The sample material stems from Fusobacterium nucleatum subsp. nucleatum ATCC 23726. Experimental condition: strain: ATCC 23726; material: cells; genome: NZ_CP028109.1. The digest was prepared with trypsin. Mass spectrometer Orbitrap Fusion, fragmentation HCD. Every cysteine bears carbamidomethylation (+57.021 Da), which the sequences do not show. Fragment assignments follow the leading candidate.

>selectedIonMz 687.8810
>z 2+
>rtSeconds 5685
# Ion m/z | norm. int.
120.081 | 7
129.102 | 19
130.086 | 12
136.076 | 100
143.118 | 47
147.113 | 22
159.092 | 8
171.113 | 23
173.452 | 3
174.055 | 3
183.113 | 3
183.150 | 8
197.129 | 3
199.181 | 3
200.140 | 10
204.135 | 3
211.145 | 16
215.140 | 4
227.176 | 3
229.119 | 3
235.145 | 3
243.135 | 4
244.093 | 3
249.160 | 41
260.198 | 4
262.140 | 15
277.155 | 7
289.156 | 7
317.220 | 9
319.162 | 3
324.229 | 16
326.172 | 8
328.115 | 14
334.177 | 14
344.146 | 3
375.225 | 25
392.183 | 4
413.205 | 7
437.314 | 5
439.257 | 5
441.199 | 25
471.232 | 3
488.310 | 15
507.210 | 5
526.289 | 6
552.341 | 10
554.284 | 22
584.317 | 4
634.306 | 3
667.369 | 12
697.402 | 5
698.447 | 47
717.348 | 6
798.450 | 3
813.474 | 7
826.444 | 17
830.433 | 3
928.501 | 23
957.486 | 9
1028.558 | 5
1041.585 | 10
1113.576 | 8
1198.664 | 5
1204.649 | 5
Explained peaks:
y1 147.113
y2 262.140
y3 375.225
y4 488.310
y6 698.447
y7 813.474
y8 928.501
y9 1041.585
y10 1204.649
b2 171.113
b3 334.177
y1-H2O 129.102
y1-NH3 130.086
a2 143.118
int(PL-CO) 183.150
int(LI-CO) 199.181
int(PL) 211.145
int(LI) 227.176
int(ID) 229.119
int(YI-CO) 249.160
int(YI) 277.155
int(PLI) 324.229
int(DPL) 326.172
int(DDP) 328.115
int(IDD) 344.146
int(YID) 392.183
int(PLIL) 437.314
int(DPLI) 439.257
int(IDDP) 441.199
int(YIDD) 507.210
int(PLILD) 552.341
immonium Y 136.076
Sequence: AVYIDDPLILDK, probability 0.99
Monoisotopic mass: 1373.7442 Da
Mass error: +2.3 ppm
Share of listed intensity explained: 74%
Order not fixed by the main ion series: A1-V2, P7-L8